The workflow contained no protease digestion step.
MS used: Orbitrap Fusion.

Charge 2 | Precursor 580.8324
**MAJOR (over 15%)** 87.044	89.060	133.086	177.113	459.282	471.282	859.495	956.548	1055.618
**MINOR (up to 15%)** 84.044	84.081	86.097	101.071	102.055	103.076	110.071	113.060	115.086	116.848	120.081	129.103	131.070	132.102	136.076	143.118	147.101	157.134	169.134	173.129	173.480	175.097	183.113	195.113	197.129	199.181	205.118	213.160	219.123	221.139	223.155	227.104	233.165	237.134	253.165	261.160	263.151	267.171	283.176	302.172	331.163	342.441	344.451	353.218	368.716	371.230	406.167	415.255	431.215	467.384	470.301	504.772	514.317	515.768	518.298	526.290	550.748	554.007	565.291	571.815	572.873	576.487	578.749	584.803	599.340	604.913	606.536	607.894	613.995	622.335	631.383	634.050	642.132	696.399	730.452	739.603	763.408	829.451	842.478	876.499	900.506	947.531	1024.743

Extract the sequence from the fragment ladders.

The precursor ion at m/z 580.8324 carries charge 2+, so its neutral mass is 1159.650 Da.

We read the y series from the C-terminus, starting from water plus a proton (19.018):
y2 205.118: +186.100 = a gap that fits S + V (order open)
y3 302.172: +97.054 = P
y4 431.215: +129.043 = E
y 900.506: +469.291 = an unread stretch
Delta (MH+ - last y): 260.15 = a gap that fits F + L/I (order open)

b ions: N-terminus first, starting mass one proton (1.007):
b2 261.160: +260.153 = a gap that fits F + L/I (order open)
b4 518.298: +257.138 = a gap that fits E + K, or R + T (order open)
b5 631.383: +113.085 = L/I
b6 730.452: +99.069 = V
b7 859.495: +129.043 = E
b8 956.548: +97.053 = P
b9 1055.618: +99.070 = V
Gap between the last b ion and the whole peptide (MH+, less water): 87.03 = S

These singly charged ions give only part of the sequence: <260.153><257.138>LVEPVS. L = Leu or Ile.

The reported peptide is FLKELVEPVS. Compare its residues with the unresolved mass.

- FL: calculated 260.152, observed 260.153
- KE: calculated 257.138, observed 257.138
The whole peptide comes to 1159.649 Da, against 1159.650 measured.

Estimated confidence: near certain, 99%
Interpreted peaks: 859.495 b7; 1055.618 b9; 956.548 b8; 302.172 y3; 730.452 b6; 86.097 imm(L/I); 900.506 y8; 120.081 imm(F); 84.081 imm(K-NH3); 631.383 b5; 233.165 a2; 470.301 KELV internal; 431.215 y4; 518.298 b4; 371.230 LKE internal; 353.218 LKE-H2O internal; 205.118 y2; 261.160 b2; 84.044 imm(E-H2O); 102.055 imm(E)